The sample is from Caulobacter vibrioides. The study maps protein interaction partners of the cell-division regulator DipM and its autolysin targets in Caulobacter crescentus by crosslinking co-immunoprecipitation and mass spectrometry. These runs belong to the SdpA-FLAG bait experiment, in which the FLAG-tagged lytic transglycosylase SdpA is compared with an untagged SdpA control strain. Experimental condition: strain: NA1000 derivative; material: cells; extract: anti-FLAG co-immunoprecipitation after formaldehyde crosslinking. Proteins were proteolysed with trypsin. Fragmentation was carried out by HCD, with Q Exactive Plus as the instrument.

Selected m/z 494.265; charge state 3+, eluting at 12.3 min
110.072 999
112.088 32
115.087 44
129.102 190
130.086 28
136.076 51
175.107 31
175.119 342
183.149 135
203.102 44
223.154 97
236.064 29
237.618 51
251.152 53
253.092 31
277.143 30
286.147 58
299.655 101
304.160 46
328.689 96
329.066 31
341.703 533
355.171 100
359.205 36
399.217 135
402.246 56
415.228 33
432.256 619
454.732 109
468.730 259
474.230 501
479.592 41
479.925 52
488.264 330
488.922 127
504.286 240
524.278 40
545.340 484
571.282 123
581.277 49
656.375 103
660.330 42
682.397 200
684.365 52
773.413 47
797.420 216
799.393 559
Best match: TTRDPIDHIKER 99%
Cleavages seen: 10 of 11 | Protein match: Pyruvate dehydrogenase E1 component subunit alpha (pdhA, A0A0H3C8U6) | Location: 282-293 | Protein's organism: Caulobacter vibrioides | Measured neutral mass: 1479.773 Da
Fragment annotation:
110.072: imm H
432.256: y3
799.393: b7
341.703: y5²⁺
474.230: b4
545.340: y4
175.119: y1
488.264: parent-H2O³⁺
468.730: b8²⁺
504.286: y8²⁺
797.420: y6
682.397: y5
399.217: y6²⁺
571.282: b5
656.375: a6
223.154: int. HI-CO
286.147: b5²⁺
251.152: int. HI
684.365: b6
237.618: b4²⁺
304.160: y2
203.102: b2
359.205: b3
415.228: y3-NH3
112.088: imm R-NH3
253.092: int. DH
175.107: a2
277.143: b5-H2O²⁺
Further peaks fit a co-eluting peptide: RSAEHQIEEVGAR (3+), giving y4 402.246, b5 581.277, y6 660.330, y7 773.413